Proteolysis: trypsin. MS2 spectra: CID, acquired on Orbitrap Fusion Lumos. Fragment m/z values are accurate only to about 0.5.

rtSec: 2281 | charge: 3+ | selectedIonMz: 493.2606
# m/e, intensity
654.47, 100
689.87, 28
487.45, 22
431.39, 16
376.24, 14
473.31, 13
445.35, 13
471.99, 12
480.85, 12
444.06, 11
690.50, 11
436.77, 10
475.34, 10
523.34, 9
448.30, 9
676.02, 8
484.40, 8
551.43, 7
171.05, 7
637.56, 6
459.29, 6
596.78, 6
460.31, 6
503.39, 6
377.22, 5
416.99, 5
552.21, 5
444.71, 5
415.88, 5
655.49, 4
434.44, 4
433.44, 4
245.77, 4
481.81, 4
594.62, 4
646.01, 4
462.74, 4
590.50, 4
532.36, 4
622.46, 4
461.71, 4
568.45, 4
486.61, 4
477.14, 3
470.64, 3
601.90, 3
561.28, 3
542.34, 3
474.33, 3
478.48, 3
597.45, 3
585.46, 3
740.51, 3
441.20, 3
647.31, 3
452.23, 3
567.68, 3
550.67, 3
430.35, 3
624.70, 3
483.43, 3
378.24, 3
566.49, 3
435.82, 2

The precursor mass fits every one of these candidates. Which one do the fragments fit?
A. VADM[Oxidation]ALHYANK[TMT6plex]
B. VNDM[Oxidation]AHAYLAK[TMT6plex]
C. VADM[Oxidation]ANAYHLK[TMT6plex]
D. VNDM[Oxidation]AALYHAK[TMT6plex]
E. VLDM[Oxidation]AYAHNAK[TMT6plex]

(A)

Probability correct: 0.99
Annotation: 376.24 y1, 561.28 y3, 431.39 y5²⁺, 523.34 y7²⁺, 654.47 y9²⁺, 436.77 y9³⁺, 689.87 y10²⁺, 171.05 b2, 473.31 y2-NH3, 487.45 precursor-H2O³⁺, 474.33 y2-NH3 13C